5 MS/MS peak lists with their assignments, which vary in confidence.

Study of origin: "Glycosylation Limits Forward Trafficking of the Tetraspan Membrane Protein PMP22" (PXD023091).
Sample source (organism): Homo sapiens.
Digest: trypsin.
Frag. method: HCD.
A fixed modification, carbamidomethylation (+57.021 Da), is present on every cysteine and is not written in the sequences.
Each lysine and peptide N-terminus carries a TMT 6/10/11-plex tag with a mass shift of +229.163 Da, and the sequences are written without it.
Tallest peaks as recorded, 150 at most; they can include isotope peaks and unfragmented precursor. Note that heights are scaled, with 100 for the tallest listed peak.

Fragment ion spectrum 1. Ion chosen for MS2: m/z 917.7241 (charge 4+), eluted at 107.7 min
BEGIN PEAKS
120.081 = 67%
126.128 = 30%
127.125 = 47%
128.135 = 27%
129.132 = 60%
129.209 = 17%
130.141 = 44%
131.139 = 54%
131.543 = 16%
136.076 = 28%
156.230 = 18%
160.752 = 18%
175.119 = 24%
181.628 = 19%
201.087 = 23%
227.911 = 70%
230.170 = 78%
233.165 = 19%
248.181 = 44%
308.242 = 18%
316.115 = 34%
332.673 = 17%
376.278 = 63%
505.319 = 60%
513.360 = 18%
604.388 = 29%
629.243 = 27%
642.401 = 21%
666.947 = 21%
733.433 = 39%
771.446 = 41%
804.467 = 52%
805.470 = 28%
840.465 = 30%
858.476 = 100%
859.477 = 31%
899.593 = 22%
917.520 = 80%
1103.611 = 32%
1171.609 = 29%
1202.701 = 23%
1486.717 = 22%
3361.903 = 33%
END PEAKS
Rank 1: GILEESPSEAEDFISGITQTMVEAVAEVEK isolated at M+1 - 90%
Monoisotopic mass: 3665.8639 Da
Fragment annotation: 376.278: y1, 505.319: y2, 604.388: y3, 733.433: y4, 804.467: y5, 1103.611: y8, 1202.701: y9, 513.360: b3, 642.401: b4, 771.446: b5, 858.476: b6, 1171.609: b9, 1486.717: b12, 840.465: b6-H2O, 201.087: int EA, 316.115: int AED, 629.243: int PSEAED, 120.081: F immonium, 230.170: tag ion, 126.128: tag reporter, 127.125: tag reporter, 128.135: tag reporter, 129.132: tag reporter, 130.141: tag reporter, 131.139: tag reporter, 805.470: y5 13C, 859.477: b6 13C

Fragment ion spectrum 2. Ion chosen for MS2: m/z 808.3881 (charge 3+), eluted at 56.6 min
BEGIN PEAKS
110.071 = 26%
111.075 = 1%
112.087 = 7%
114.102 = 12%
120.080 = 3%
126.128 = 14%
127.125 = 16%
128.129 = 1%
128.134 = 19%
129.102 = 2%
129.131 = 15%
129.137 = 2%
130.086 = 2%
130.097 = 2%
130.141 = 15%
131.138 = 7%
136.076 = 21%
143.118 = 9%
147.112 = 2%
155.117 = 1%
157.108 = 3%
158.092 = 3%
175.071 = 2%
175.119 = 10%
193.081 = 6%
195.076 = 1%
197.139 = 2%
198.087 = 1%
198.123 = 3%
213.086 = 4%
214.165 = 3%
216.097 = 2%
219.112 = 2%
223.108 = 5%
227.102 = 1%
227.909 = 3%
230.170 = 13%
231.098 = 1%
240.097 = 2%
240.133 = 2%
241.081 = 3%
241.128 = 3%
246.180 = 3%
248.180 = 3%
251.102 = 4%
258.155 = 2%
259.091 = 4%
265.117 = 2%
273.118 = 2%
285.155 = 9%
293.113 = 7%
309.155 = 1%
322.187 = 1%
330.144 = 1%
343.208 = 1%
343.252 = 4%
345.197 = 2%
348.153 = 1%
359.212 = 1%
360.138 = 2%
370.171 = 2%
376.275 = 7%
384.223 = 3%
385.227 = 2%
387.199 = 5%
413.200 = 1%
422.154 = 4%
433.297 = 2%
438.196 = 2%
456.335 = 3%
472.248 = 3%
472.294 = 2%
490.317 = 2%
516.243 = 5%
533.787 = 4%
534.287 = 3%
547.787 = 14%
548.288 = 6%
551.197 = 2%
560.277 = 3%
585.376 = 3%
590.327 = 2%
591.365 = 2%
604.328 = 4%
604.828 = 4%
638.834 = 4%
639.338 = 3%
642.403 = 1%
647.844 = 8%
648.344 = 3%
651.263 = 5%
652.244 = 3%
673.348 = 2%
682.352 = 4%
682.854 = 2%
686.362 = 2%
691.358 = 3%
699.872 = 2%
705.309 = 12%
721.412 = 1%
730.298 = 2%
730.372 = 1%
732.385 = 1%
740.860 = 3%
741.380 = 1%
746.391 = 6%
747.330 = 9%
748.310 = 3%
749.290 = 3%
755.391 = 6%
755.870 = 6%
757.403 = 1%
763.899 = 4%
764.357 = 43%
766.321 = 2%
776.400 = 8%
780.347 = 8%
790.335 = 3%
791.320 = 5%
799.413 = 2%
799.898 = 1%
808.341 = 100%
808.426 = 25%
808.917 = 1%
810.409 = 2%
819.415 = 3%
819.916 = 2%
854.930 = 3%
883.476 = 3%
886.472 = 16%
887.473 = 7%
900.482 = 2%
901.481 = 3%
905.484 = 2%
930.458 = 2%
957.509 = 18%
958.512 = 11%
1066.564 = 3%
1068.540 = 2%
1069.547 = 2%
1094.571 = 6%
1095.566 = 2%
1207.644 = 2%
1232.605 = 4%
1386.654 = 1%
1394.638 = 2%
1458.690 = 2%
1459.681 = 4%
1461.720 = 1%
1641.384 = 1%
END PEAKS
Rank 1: LLEGEDAHLSSQQASGQSYSS - 99%
Monoisotopic mass: 2422.1451 Da
Fragment annotation: 193.081: y2, 343.252: b1, 456.335: b2, 585.376: b3, 642.403: b4, 886.472: b6, 957.509: b7, 1094.571: b8, 547.787: b8 2+, 1207.644: b9, 604.328: b9 2+, 647.844: b10 2+, 691.358: b11 2+, 755.391: b12 2+, 819.415: b13 2+, 854.930: b14 2+, 175.071: y2-H2O, 638.834: b10-H2O 2+, 682.352: b11-H2O 2+, 746.391: b12-H2O 2+, 810.409: b13-H2O 2+, 1066.564: a8, 198.087: int ASG-H2O, 216.097: int ASG, 273.118: int SGQ, 322.187: int AHL, 110.071: H immonium, 136.076: Y immonium, 230.170: tag ion, 126.128: tag reporter, 127.125: tag reporter, 128.129: tag reporter, 128.134: tag reporter, 129.131: tag reporter, 129.137: tag reporter, 130.141: tag reporter, 131.138: tag reporter, 111.075: H immonium 13C, 548.288: b8 2+ 13C, 604.828: b9 2+ 13C, 639.338: b10-H2O 2+ 13C, 648.344: b10 2+ 13C, 682.854: b11-H2O 2+ 13C, 819.916: b13 2+ 13C, 887.473: b6 13C, 958.512: b7 13C, 1095.566: b8 13C

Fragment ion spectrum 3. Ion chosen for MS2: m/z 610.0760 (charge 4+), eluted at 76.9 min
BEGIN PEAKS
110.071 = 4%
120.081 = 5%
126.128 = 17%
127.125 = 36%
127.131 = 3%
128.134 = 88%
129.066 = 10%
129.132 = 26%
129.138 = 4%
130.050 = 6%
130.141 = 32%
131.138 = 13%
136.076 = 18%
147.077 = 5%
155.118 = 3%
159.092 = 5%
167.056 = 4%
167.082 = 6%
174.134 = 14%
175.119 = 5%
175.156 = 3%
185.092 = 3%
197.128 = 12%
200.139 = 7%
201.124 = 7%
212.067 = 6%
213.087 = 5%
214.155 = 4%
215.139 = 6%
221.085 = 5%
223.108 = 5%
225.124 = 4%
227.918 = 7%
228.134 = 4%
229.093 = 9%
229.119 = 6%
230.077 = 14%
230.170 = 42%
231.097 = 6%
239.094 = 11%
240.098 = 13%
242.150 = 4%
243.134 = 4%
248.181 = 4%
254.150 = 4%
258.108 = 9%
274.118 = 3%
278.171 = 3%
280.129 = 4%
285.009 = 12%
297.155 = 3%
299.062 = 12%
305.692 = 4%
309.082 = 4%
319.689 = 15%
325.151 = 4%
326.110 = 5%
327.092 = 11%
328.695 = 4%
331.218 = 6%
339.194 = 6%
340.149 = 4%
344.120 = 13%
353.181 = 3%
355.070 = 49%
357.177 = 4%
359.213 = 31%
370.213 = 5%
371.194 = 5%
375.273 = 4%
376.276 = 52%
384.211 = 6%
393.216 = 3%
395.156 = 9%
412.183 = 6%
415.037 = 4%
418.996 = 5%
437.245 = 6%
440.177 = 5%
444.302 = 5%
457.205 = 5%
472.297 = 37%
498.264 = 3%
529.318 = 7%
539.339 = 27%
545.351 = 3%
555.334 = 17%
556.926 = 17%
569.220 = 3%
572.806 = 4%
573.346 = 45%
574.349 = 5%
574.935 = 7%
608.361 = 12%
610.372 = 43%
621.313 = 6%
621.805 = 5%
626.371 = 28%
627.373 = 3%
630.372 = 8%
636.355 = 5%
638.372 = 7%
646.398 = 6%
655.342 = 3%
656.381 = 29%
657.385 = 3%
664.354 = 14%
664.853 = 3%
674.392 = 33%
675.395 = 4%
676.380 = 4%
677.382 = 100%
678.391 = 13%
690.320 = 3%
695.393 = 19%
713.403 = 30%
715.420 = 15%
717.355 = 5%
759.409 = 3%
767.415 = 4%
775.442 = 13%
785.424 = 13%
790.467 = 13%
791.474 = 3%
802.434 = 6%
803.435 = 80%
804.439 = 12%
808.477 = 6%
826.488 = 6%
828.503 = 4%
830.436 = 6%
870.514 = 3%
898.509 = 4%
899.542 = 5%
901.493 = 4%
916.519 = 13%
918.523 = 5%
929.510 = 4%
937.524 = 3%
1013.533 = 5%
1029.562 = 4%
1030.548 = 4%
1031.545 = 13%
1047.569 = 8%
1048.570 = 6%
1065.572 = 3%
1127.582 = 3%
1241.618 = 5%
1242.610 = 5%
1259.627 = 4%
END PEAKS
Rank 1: no confident match

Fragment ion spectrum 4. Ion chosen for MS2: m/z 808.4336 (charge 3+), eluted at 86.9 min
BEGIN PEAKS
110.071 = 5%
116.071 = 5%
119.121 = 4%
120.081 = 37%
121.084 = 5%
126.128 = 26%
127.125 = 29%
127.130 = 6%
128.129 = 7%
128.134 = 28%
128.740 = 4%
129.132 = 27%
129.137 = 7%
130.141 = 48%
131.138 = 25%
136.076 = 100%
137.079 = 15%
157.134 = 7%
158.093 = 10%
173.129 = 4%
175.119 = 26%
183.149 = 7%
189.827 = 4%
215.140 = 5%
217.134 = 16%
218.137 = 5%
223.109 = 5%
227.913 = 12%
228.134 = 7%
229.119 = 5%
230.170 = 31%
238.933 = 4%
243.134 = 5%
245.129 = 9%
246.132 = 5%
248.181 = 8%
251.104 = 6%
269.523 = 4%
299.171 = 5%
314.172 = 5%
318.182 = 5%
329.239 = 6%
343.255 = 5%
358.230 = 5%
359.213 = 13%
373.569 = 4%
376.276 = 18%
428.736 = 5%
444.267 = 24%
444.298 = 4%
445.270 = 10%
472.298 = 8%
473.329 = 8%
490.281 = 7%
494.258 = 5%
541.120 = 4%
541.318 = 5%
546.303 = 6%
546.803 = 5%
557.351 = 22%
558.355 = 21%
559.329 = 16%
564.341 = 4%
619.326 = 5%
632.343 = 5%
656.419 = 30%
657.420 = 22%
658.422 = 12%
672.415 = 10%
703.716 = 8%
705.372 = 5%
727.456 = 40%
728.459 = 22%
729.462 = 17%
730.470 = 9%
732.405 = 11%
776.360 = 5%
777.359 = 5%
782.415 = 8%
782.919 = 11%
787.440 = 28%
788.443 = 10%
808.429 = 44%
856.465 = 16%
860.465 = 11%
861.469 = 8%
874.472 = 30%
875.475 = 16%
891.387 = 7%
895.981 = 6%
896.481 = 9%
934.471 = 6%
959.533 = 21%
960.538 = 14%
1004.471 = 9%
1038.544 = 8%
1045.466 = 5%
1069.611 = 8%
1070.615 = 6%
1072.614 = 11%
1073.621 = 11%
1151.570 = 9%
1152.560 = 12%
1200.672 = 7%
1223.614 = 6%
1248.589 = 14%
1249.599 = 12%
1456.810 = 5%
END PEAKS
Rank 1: EISLDSYNAQLVQLEAMLR isolated at M+1 - 95%
Monoisotopic mass: 2421.2777 Da
Fragment annotation: 175.119: y1, 490.281: y4, 619.326: y5, 732.405: y6, 860.465: y7, 959.533: y8, 1072.614: y9, 1200.672: y10, 359.213: b1, 472.298: b2, 559.329: b3, 672.415: b4, 787.440: b5, 874.472: b6, 1151.570: b8, 158.093: y1-NH3, 541.318: b3-H2O, 856.465: b6-H2O, 444.298: a2, 314.172: int LEA, 136.076: Y immonium, 230.170: tag ion, 126.128: tag reporter, 127.125: tag reporter, 127.130: tag reporter, 128.129: tag reporter, 128.134: tag reporter, 129.132: tag reporter, 129.137: tag reporter, 130.141: tag reporter, 131.138: tag reporter, 137.079: Y immonium 13C, 788.443: b5 13C, 861.469: y7 13C, 875.475: b6 13C, 960.538: y8 13C, 1073.621: y9 13C

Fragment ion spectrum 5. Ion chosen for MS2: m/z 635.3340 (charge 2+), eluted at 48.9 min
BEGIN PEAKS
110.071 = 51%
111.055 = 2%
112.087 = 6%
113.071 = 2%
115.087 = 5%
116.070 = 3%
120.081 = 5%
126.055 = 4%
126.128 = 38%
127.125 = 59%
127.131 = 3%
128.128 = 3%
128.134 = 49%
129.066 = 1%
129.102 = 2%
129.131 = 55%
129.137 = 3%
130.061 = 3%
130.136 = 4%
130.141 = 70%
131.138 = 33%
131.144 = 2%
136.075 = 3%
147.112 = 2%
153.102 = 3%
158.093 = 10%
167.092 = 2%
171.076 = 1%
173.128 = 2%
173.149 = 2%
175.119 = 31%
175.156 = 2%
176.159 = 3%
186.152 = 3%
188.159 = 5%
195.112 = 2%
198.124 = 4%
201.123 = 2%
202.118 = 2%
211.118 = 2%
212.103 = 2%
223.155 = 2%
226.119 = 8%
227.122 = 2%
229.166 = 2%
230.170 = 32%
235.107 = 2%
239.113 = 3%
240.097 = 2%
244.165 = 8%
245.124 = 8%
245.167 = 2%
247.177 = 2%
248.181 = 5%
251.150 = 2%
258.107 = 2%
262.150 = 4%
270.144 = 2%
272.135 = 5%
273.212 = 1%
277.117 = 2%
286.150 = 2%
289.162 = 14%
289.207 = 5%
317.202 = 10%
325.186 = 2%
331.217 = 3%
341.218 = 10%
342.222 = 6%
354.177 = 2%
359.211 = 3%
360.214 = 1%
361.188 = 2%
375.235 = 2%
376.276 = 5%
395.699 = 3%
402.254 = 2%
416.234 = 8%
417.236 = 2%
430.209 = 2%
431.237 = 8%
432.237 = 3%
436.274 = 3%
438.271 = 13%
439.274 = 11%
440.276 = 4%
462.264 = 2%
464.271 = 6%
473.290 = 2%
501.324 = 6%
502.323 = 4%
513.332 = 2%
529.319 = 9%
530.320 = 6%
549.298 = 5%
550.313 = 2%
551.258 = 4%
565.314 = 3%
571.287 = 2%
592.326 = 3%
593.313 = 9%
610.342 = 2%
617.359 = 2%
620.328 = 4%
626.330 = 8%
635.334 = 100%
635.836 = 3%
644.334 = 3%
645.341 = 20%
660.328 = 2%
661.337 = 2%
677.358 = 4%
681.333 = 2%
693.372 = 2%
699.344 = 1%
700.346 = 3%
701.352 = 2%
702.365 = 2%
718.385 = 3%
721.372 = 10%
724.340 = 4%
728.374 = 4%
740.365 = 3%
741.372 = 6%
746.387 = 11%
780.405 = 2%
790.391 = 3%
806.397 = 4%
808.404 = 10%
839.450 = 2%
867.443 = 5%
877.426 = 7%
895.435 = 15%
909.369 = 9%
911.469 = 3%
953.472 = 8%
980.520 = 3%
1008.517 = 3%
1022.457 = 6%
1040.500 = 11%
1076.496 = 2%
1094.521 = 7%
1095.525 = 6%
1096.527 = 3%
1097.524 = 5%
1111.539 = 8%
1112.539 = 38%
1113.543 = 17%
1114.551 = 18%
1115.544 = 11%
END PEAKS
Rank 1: SFQ[Deamidated]QSSLSR - 98%
Monoisotopic mass: 1268.6564 Da
Fragment annotation: 175.119: y1, 262.150: y2, 375.235: y3, 462.264: y4, 549.298: y5, 677.358: y6, 806.397: y7, 953.472: y8, 317.202: b1, 464.271: b2, 593.313: b3, 721.372: b4, 808.404: b5, 895.435: b6, 1008.517: b7, 158.093: y1-NH3, 245.124: y2-NH3, 660.328: y6-NH3, 790.391: b5-H2O, 877.426: b6-H2O, 289.207: a1, 436.274: a2, 565.314: a3, 693.372: a4, 780.405: a5, 867.443: a6, 980.520: a7, 626.330: parent-H2O 2+, 635.334: parent 2+, 112.087: R-NH3 immonium, 120.081: F immonium, 230.170: tag ion, 126.128: tag reporter, 127.125: tag reporter, 127.131: tag reporter, 128.128: tag reporter, 128.134: tag reporter, 129.131: tag reporter, 129.137: tag reporter, 130.136: tag reporter, 130.141: tag reporter, 131.138: tag reporter, 131.144: tag reporter, 635.836: parent 2+ 13C